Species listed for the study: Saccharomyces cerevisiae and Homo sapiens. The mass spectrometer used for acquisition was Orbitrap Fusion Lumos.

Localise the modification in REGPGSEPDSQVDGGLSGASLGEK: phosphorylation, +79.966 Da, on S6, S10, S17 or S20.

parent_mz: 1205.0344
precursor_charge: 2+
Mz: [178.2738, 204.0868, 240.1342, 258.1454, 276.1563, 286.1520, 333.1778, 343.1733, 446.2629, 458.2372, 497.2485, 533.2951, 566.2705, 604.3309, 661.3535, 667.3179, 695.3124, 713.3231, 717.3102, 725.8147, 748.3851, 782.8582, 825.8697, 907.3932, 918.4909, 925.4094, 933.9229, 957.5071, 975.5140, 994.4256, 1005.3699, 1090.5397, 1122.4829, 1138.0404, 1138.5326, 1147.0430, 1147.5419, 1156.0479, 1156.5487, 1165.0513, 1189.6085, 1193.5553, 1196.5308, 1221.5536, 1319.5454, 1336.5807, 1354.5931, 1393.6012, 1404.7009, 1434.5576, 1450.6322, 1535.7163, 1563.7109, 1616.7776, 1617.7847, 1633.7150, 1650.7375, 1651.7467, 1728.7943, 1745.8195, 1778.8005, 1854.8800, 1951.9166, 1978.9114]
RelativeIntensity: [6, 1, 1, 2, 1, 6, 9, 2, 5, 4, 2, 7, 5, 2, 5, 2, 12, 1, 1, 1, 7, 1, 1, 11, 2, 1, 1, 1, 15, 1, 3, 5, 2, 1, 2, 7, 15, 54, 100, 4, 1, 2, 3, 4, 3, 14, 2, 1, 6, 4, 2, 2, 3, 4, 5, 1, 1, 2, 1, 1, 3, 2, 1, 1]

It sits on S6: REGPGS(+79.97)EPDSQVDGGLSGASLGEK. b9 at 1005.3699, y15 at 1404.7009 and y17 at 1616.7776 can be explained by S6 but not by S10. Evidence: y8 at 748.3851, y11 at 975.5140 and y15 at 1404.7009. Fits S6. Does not fit S17. The site that agrees with y5 at 533.2951, y8 at 748.3851 and y11 at 975.5140 is S6 and not S20.

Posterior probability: 0.99
Peak identities: y2-18 (258.1454); y2 (276.1563); b2 (286.1520); y3 (333.1778); b3 (343.1733); y4 (446.2629); b5 (497.2485); y5 (533.2951); b6-98 (566.2705); y6 (604.3309); y7 (661.3535); b7-98 (695.3124); b15-98^2 (725.8147); y8 (748.3851); b17-98^2 (825.8697); b9-98 (907.3932); y10 (918.4909); y11-18 (957.5071); y11 (975.5140); b10-98 (994.4256); b9 (1005.3699); y12 (1090.5397); b11-98 (1122.4829); precursor-98^2 (1156.0479); precursor-98^2 M+1 (1156.5487); y13 (1189.6085); precursor-17^2 (1196.5308); b12-98 (1221.5536); b13-98 (1336.5807); b14-98 (1393.6012); y15 (1404.7009); b13 (1434.5576); b15-98 (1450.6322); b16-98 (1563.7109); y17 (1616.7776); y17 M+1 (1617.7847); b17-98 (1650.7375); b17-98 M+1 (1651.7467); y18-17 (1728.7943); y18 (1745.8195); b19-98 (1778.8005); b21-98 (1978.9114)